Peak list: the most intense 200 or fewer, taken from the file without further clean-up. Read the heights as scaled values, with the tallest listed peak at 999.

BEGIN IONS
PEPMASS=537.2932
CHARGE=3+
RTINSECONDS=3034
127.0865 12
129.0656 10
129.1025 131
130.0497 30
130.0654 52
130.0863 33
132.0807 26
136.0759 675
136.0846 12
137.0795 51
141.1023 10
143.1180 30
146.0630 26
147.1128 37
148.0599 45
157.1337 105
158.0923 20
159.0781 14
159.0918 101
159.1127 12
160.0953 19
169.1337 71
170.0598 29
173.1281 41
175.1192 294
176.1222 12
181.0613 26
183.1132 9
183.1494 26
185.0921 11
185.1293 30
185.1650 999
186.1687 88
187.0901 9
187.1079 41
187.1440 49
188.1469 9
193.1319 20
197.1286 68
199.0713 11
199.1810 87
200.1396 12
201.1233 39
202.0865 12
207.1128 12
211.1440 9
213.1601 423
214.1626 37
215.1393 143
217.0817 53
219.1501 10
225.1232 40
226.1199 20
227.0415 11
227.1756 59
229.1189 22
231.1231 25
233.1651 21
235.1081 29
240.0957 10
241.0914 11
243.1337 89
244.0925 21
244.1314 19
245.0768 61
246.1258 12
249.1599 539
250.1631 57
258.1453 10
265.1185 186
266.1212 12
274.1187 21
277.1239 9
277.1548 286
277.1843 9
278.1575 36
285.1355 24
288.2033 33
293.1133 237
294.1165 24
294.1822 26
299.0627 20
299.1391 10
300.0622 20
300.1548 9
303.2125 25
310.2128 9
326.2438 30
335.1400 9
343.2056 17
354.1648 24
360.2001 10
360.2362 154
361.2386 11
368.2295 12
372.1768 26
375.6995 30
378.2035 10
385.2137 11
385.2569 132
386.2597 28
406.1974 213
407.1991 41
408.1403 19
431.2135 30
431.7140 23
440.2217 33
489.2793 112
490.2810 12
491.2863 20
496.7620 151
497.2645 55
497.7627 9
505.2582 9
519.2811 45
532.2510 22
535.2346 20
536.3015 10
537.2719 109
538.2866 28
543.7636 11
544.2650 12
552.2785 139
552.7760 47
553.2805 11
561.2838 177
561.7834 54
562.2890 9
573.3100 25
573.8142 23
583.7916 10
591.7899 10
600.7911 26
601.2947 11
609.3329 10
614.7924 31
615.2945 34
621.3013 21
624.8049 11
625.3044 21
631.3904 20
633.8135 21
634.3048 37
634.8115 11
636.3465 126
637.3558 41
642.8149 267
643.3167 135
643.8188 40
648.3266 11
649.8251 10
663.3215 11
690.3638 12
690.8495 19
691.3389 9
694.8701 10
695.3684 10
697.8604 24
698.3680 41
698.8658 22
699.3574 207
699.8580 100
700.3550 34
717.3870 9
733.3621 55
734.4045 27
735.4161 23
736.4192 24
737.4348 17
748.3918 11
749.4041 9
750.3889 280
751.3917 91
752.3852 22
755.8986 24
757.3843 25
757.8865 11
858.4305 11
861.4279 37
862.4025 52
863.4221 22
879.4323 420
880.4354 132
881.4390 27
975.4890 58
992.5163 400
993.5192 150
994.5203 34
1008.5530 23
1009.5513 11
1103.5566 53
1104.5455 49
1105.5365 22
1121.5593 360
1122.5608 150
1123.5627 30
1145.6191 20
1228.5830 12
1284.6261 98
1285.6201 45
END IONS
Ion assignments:
| m/z | ion |
|---|---|
| 175.1192 | y1 |
| 303.2125 | y2 |
| 360.2362 | y3 |
| 489.2793 | y4 |
| 636.3465 | y5 |
| 750.3889 | y6 |
| 375.6995 | y6++ |
| 879.4323 | y7 |
| 440.2217 | y7++ |
| 992.5163 | y8 |
| 496.7620 | y8++ |
| 1121.5593 | y9 |
| 561.2838 | y9++ |
| 1284.6261 | y10 |
| 642.8149 | y10++ |
| 699.3574 | y11++ |
| 755.8986 | y12++ |
| 213.1601 | b2 |
| 326.2438 | b3 |
| 158.0923 | y1-NH3 |
| 343.2056 | y3-NH3 |
| 733.3621 | y6-NH3 |
| 861.4279 | y7-H2O |
| 862.4025 | y7-NH3 |
| 431.2135 | y7-H2O++ |
| 975.4890 | y8-NH3 |
| 552.2785 | y9-H2O++ |
| 633.8135 | y10-H2O++ |
| 634.3048 | y10-NH3++ |
| 690.8495 | y11-NH3++ |
| 185.1650 | a2 |
| 199.1810 | internal-IL-CO |
| 215.1393 | internal-EL-CO |
| 225.1232 | internal-EL-H2O |
| 227.1756 | internal-IL |
| 243.1337 | internal-EL |
| 244.0925 | internal-EN |
| 249.1599 | internal-LY-CO |
| 265.1185 | internal-YE-CO |
| 277.1548 | internal-LY |
| 293.1133 | internal-YE |
| 354.1648 | internal-ELE-H2O |
| 372.1768 | internal-ELE |
| 406.1974 | internal-LYE |
| 519.2811 | internal-ILYE |
| 136.0759 | immonium Y |
| 137.0795 | immonium Y 13C |
| 176.1222 | y1 13C |
| 186.1687 | a2 13C |
| 214.1626 | b2 13C |
| 250.1631 | internal-LY-CO 13C |
| 266.1212 | internal-YE-CO 13C |
| 278.1575 | internal-LY 13C |
| 294.1165 | internal-YE 13C |
| 361.2386 | y3 13C |
| 407.1991 | internal-LYE 13C |
| 431.7140 | y7-H2O++ 13C |
| 490.2810 | y4 13C |
| 497.2645 | y8++ 13C |
| 497.7627 | y8++ 13C2 |
| 552.7760 | y9-H2O++ 13C |
| 553.2805 | y9-H2O++ 13C2 |
| 561.7834 | y9++ 13C |
| 562.2890 | y9++ 13C2 |
| 634.8115 | y10-NH3++ 13C |
| 637.3558 | y5 13C |
| 643.3167 | y10++ 13C |
| 643.8188 | y10++ 13C2 |
| 699.8580 | y11++ 13C |
| 700.3550 | y11++ 13C2 |
| 751.3917 | y6 13C |
| 880.4354 | y7 13C |
| 881.4390 | y7 13C2 |
| 993.5192 | y8 13C |
| 994.5203 | y8 13C2 |
| 1122.5608 | y9 13C |
| 1123.5627 | y9 13C2 |
| 1285.6201 | y10 13C |
Ranking: {"VILYELENFQ[+0.9840]GKR": "99%"}
Modified residues: deamidation on Q10
Precursor mass error: +4.1 ppm
Share of listed intensity explained: 76%
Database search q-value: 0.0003
Taxon: Homo sapiens
Neutral mass: 1608.858 Da

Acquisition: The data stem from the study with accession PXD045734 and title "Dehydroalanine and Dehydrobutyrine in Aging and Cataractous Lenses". Sample organism: Homo sapiens. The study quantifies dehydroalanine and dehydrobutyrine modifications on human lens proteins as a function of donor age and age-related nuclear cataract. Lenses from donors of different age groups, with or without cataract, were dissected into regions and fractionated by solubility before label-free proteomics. Recorded for this sample: material: lens fiber cells; extract: urea-insoluble fraction; lens region: cortex. Cleavage enzyme: trypsin. Acquisition details: instrument Q Exactive, fragmentation HCD.